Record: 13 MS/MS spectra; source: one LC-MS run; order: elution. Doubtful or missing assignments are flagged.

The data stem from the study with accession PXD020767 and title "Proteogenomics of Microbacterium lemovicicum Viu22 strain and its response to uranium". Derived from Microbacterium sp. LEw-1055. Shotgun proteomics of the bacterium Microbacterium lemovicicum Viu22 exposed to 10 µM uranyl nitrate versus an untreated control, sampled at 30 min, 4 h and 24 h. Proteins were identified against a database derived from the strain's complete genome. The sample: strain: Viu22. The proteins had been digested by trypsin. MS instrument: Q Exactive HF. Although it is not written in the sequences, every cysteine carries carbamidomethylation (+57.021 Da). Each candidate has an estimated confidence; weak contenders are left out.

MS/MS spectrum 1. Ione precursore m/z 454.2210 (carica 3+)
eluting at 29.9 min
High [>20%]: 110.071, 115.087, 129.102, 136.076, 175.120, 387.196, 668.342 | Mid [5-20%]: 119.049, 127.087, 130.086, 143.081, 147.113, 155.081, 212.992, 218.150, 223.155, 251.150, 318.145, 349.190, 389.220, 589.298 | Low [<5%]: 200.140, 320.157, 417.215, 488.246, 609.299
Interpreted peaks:
175.12 → y1+ +R
387.20 → y3+ +PD
488.25 → y4+ +T
589.30 → y5+ +T
251.15 → b2+ +HL
609.30 → b6+
223.16 → a2+
110.07 → imm. H
136.08 → imm. Y
What it could be: {"HLVDSGYTTPDR": "almost certain"}
Mass error: -0.5 ppm
Measured neutral mass: 1359.641 Da
Order not shown by the fragments: H1-L2, V3-G6, P10-D11

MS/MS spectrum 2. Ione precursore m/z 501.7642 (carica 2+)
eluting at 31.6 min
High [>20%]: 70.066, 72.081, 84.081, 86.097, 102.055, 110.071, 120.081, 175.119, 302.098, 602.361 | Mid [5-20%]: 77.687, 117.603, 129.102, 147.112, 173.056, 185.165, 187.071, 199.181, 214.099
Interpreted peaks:
175.12 → y1+ +R
602.36 → y6+
173.06 → b2+ +DG
302.10 → b3+ +E
72.08 → imm. V
102.06 → imm. E
What it could be: {"DGEVVGTVAR": "highly likely"}
Mass error: -0.3 ppm
Measured neutral mass: 1001.514 Da
Order not shown by the fragments: D1-G2, V5-A9

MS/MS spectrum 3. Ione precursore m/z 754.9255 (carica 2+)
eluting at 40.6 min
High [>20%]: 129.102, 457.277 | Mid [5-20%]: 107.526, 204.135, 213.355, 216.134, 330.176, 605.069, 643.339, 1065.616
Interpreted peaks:
204.14 → y2+ +GK
457.28 → y5+ +PGV
643.34 → y7+ +GE
1065.62 → y11+
216.13 → b2+ +SK
330.18 → b3+ +N
129.10 → y1-H2O+
What it could be: {"SKNNPVLIGEPGVGK": "highly likely"}
Mass error: +0.4 ppm
Measured neutral mass: 1507.836 Da
Order not shown by the fragments: S1-K2, P5-I8, G9-E10, P11-V13, G14-K15

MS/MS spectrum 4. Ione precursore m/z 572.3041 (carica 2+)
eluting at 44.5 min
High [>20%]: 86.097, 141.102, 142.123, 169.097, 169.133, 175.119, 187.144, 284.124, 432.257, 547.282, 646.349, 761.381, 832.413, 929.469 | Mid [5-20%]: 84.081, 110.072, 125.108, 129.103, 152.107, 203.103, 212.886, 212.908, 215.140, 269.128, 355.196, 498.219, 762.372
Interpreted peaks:
175.12 → y1+ +R
432.26 → y4+ +GTV
547.28 → y5+ +D
646.35 → y6+ +V
761.38 → y7+ +D
832.41 → y8+ +A
929.47 → y9+ +P
215.14 → b2+ +LT
187.14 → a2+
141.10 → internal PA-CO
169.10 → internal PA
284.12 → internal PAD
498.22 → internal PADVD
86.10 → imm. L/I
What it could be: {"LTPADVDGTVR": "almost certain"}
Mass error: +0.4 ppm
Measured neutral mass: 1142.594 Da
Order not shown by the fragments: L1-T2, G8-V10

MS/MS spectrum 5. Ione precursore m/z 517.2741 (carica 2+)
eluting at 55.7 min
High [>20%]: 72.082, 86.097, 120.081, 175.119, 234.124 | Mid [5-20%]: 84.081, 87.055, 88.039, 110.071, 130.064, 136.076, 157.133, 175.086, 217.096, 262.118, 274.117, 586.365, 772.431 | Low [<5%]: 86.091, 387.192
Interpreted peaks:
175.12 → y1+ +R
586.37 → y5+
772.43 → y7+ +AD
262.12 → b2+ +NF
87.06 → a1+
234.12 → a2+
72.08 → imm. V
88.04 → imm. D
120.08 → imm. F
What it could be: {"NFADVVVNR": "highly likely"}
Mass error: -1.5 ppm
Measured neutral mass: 1032.534 Da
Order not shown by the fragments: N1-F2, A3-D4, V5-N8

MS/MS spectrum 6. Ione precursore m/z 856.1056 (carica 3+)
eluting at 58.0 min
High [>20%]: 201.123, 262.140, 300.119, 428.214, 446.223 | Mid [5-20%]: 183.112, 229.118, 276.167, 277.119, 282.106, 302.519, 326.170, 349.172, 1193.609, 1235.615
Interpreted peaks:
262.14 → y2+ +DK
349.17 → y3+ +S
446.22 → y4+ +P
1235.62 → y12+
229.12 → b2+ +EV
428.21 → y4-H2O+
201.12 → a2+
277.12 → internal FE
282.11 → internal PSD-H2O
300.12 → internal PSD
326.17 → internal PVE
What it could be: {"EVFEQFAARPRPPQPVEAAPSDK": "about even"}
Measured neutral mass: 2565.295 Da

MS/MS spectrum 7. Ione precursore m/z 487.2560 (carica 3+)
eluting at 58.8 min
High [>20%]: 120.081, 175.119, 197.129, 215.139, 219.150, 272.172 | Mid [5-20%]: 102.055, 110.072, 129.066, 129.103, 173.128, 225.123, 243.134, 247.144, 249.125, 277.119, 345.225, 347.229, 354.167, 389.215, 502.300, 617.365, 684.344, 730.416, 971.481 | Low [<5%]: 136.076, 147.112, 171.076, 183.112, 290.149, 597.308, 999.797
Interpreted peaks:
175.12 → y1+ +R
345.23 → y3+ +GL
597.31 → y5+ +HD
684.34 → y6+ +S
971.48 → y9+ +STV
247.14 → b2+ +VF
219.15 → a2+
215.14 → internal EI-CO
225.12 → internal EI-H2O
243.13 → internal EI
249.13 → internal FE-CO
277.12 → internal FE
102.06 → imm. E
110.07 → imm. H
120.08 → imm. F
What it could be: {"VFEISTVSHDGLR": "almost certain"}
Mass error: -0.4 ppm
Measured neutral mass: 1458.746 Da
Order not shown by the fragments: V1-F2, E3-I4, S5-V7, H9-D10, G11-L12

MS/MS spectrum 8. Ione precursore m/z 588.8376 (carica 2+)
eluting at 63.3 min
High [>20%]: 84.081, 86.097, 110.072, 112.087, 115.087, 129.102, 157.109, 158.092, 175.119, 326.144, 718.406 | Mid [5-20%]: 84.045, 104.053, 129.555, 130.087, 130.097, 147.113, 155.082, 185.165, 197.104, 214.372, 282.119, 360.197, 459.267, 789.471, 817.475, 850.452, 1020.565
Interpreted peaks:
175.12 → y1+ +R
360.20 → y3+ +GQ
459.27 → y4+ +V
850.45 → y7+ +FLM
1020.57 → y9+ +GL
718.41 → b6+
817.48 → b7+ +V
157.11 → y1-H2O+
158.09 → y1-NH3+
197.10 → b2-NH3+
84.05 → imm. Q-NH3
86.10 → imm. L/I
104.05 → imm. M
112.09 → imm. R-NH3
What it could be: {"RGLFLMVGQR": "almost certain"}
Mass error: +0.8 ppm
Measured neutral mass: 1175.661 Da
Order not shown by the fragments: G2-L3, F4-M6, G8-Q9

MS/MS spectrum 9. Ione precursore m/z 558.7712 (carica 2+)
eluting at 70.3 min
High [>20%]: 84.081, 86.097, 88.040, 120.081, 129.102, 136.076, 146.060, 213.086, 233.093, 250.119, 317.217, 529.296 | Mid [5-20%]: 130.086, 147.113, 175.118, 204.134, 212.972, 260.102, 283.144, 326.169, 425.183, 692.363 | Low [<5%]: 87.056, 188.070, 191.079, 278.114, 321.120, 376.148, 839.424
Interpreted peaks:
147.11 → y1+ +K
204.13 → y2+ +G
317.22 → y3+ +L
529.30 → y5+ +PD
692.36 → y6+ +Y
839.42 → y7+ +F
278.11 → b2+ +NY
425.18 → b3+ +F
129.10 → y1-H2O+
130.09 → y1-NH3+
260.10 → b2-H2O+
87.06 → a1+
250.12 → a2+
213.09 → internal PD
326.17 → internal PDL
376.15 → internal YPD
84.08 → imm. K-NH3
86.10 → imm. L/I
88.04 → imm. D
120.08 → imm. F
136.08 → imm. Y
What it could be: {"NYFYPDLGK": "almost certain"}
Mass error: -0.8 ppm
Measured neutral mass: 1115.528 Da
Order not shown by the fragments: N1-Y2, P5-D6

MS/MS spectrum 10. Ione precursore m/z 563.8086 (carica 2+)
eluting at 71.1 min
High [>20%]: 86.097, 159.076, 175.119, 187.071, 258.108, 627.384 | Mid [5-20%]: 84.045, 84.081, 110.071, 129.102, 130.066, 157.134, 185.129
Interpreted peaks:
175.12 → y1+ +R
627.38 → y5+
187.07 → b2+ +DA
258.11 → b3+ +A
159.08 → a2+
157.13 → internal AI-CO
185.13 → internal AI
84.05 → imm. E-H2O
86.10 → imm. L/I
What it could be: {"DAAIEPLLER": "highly likely"}
Mass error: -0.3 ppm
Measured neutral mass: 1125.603 Da
Order not shown by the fragments: D1-A2, I4-E5, P6-E9

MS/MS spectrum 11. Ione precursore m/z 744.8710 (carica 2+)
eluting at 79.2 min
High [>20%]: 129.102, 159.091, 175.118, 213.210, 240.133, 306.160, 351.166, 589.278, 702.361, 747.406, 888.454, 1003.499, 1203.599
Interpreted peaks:
175.12 → y1+ +R
306.16 → y2+ +M
589.28 → y5+ +GPE
702.36 → y6+ +L
888.45 → y8+ +SV
1003.50 → y9+ +D
1203.60 → y11+ +TV
What it could be: {"EGVTVDSVLGPEMR": "almost certain"}
Mass error: -1.0 ppm
Measured neutral mass: 1487.727 Da
Order not shown by the fragments: E1-V3, T4-V5, S7-V8, G10-E12

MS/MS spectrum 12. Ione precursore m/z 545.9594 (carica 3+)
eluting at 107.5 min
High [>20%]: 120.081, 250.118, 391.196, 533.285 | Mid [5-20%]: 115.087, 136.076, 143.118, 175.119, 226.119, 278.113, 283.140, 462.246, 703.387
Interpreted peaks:
175.12 → y1+ +R
462.25 → y3+ +WT
533.29 → y4+ +A
703.39 → y6+ +AV
278.11 → b2+ +NY
391.20 → b3+ +L
250.12 → a2+
226.12 → internal PQ
283.14 → internal PQG
120.08 → imm. F
136.08 → imm. Y
What it could be: {"NYLIPQGFAVAWTR": "highly likely"}
Mass error: -0.3 ppm
Measured neutral mass: 1634.856 Da
Order not shown by the fragments: N1-Y2, I4-F8, A9-V10, W12-T13

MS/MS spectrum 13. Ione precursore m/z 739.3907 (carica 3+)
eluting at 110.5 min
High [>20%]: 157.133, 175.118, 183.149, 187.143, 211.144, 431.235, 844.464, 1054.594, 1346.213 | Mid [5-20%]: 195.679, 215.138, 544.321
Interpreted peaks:
175.12 → y1+ +R
431.24 → y4+ +GQA
544.32 → y5+ +L
844.46 → y8+ +TQA
1054.59 → y10+ +PI
157.13 → a2+
183.15 → internal LP-CO
187.14 → internal IT-CO
211.14 → internal LP
215.14 → internal IT
What it could be: {"LAELESFDSGLPITQALGQAR": "highly likely"}
Mass error: +0.8 ppm
Measured neutral mass: 2215.150 Da
Order not shown by the fragments: L1-L11, P12-I13, T14-A16, G18-A20